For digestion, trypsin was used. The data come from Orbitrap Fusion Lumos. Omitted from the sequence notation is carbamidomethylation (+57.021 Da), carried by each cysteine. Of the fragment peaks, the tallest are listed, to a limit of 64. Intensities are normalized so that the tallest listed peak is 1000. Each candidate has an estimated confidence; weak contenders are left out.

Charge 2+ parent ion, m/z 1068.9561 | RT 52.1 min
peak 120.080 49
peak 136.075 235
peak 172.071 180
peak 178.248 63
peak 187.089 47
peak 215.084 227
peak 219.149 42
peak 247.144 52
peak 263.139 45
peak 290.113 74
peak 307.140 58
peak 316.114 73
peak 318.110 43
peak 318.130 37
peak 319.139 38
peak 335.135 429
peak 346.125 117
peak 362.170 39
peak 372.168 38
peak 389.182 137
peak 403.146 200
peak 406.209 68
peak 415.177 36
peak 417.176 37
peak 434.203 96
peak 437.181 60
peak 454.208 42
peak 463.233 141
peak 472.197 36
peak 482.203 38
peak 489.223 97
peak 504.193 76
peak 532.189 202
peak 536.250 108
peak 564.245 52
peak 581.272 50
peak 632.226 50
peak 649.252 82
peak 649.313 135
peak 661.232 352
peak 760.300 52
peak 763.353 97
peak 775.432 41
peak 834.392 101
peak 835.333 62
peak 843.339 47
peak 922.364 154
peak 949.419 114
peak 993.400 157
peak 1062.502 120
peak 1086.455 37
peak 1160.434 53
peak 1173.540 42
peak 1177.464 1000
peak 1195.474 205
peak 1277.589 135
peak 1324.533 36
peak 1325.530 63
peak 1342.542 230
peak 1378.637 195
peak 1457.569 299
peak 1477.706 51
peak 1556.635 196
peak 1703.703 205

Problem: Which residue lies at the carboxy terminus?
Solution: The residue is arginine (R).

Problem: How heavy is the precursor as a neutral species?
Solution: From (m/z − 1.00728) × 2 we get 2135.898 Da.

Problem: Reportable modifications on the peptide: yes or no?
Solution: Yes, the peptide is modified: oxidation on W9.

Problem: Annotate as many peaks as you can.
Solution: y(4) (489.223) | y(5) (649.252) | y(6) (835.333) | y(7) (922.364) | y(8) (993.400) | y(9) (1195.474) | y(10) (1342.542) | y(11) (1457.569) | y(12) (1556.635) | y(13) (1703.703) | b(2) (172.071) | b(3) (335.135) | b(4) (434.203) | b(5) (581.272) | y(3)-NH3 (415.177) | y(4)-NH3 (472.197) | y(5)-NH3 (632.226) | y(9)-H2O (1177.464) | y(10)-H2O (1324.533) | b(3)-NH3 (318.110) | b(4)-NH3 (417.176) | b(5)-NH3 (564.245) | a(3) (307.140) | a(4) (406.209) | internal-VF-CO (219.149) | internal-VF (247.144) | internal-YV (263.139) | internal-FVD (362.170) | F immonium (120.080) | Y immonium (136.075)

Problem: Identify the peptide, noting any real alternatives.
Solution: GNYVFVDFW(+15.99)ASWCGPCR (0.90)

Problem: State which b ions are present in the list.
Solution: b2, b3, b4 and b5.